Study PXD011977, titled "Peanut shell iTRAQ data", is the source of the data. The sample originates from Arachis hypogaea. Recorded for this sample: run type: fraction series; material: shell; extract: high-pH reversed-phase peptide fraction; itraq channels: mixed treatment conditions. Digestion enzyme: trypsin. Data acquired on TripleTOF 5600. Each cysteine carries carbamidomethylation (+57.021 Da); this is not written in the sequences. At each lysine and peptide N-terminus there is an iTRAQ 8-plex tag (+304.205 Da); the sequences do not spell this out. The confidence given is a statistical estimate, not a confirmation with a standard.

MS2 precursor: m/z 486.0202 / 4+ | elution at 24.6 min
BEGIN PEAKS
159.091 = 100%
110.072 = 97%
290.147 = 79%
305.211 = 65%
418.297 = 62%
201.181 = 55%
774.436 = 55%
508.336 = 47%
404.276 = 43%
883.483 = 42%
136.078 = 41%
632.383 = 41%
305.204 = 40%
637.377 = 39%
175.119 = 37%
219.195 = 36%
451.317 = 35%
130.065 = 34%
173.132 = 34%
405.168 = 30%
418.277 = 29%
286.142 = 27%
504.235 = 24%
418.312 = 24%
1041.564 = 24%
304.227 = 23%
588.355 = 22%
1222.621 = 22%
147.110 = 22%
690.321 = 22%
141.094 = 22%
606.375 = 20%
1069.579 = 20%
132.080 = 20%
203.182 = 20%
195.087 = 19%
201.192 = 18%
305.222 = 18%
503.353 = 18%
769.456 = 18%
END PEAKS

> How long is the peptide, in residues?
It contains 12 residues.

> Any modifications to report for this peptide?
No reportable modification.

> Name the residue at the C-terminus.
K, lysine.

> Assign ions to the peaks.
110.07 -> imm H, 305.21 -> cleaved tag, 418.30 -> b1, 774.44 -> y4, 508.34 -> y2, 136.08 -> imm Y, 637.38 -> y3, 451.32 -> y1, 588.36 -> b3-H2O, 1222.62 -> y8, 606.38 -> b3

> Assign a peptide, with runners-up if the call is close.
LTSLGDLYHEGK
Estimated probability: 0.99
Lower-ranked matches: none close

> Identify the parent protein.
PSP proline-rich domain-containing protein (Ahy_B10g101019, A0A444WYE0), residues 253 to 264.

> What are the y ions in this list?
y1, y2, y3, y4 and y8.

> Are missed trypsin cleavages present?
It has none.